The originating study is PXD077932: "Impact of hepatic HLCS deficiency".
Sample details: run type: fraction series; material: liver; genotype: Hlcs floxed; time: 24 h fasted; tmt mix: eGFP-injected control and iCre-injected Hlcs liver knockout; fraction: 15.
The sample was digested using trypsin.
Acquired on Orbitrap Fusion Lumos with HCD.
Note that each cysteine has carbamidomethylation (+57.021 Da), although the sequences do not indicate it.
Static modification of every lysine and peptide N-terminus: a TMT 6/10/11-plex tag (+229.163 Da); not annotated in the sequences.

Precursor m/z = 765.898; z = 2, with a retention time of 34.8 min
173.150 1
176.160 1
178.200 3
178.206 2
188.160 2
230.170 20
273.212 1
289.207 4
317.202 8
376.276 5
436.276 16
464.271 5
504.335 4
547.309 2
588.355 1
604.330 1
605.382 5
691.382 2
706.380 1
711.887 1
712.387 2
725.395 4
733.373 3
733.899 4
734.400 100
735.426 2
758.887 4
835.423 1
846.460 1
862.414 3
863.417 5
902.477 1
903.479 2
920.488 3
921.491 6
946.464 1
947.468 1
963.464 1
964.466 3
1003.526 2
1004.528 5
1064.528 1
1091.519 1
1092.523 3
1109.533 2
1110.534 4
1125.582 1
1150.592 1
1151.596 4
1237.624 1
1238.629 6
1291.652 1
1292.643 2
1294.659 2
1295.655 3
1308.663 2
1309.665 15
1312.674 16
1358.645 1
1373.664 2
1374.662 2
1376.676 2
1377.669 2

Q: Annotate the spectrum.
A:
376.28	y1 +K
504.34	y2 +Q
605.38	y3 +T
920.49	y6 +GEE
317.20	b1 +S
464.27	b2 +F
588.36	y3-NH3
902.48	y6-H2O
1003.53	y7-CH4SO
1150.59	y8-CH4SO
547.31	b3-CH4SO
604.33	b4-CH4SO
733.37	b5-CH4SO
862.41	b6-CH4SO
963.46	b7-CH4SO
1091.52	b8-CH4SO
289.21	a1
436.28	a2
733.90	prec-CH4SO++
230.17	tag ion

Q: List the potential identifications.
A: SFM[+15.9949]GEETQK, probability 0.99

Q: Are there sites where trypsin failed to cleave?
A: No missed sites.

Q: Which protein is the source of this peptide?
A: SEC14-like protein 4 (Sec14l4, Q8R0F9), residues 207 to 215.